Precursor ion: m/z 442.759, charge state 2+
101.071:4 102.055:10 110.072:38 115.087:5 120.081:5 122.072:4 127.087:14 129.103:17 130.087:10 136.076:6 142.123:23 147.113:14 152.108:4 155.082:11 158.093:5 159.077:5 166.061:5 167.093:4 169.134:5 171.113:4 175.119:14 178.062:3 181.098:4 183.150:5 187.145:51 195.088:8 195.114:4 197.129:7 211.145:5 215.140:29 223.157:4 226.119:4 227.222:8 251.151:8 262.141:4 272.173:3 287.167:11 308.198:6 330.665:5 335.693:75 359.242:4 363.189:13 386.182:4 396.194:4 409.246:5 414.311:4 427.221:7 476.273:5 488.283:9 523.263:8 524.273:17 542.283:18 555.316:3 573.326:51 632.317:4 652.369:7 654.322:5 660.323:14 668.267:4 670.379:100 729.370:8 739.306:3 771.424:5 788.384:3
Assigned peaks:
129.103  y1-18
130.087  y1-17
147.113  y1
183.150  internal PI-28
187.145  a2
195.114  internal PP
197.129  b2-18
211.145  internal PI
215.140  b2
262.141  y2
287.167  y5^2
308.198  internal PPI
335.693  y6^2
363.189  y3
409.246  b4
427.221  internal PITD
476.273  y4
524.273  internal PPITD
555.316  y5-18
573.326  y5
652.369  y6-18
670.379  y6
771.424  y7
Top candidate: ITPPITDK
Reliability: 0.99
Could also be: none close
PTMs: none
Calculated mass: 883.5015 Da
Bonds covered: 7 of 7
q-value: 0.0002
Protein: protein-arginine deiminase (padi2, A0A8M2BJD0)
Position in protein: 78-85
Measured neutral mass: 883.503 Da
Order not fixed by the main ion series: none

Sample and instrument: Taxon: Danio rerio. Proteolysis: trypsin. Fragmentation was done with HCD.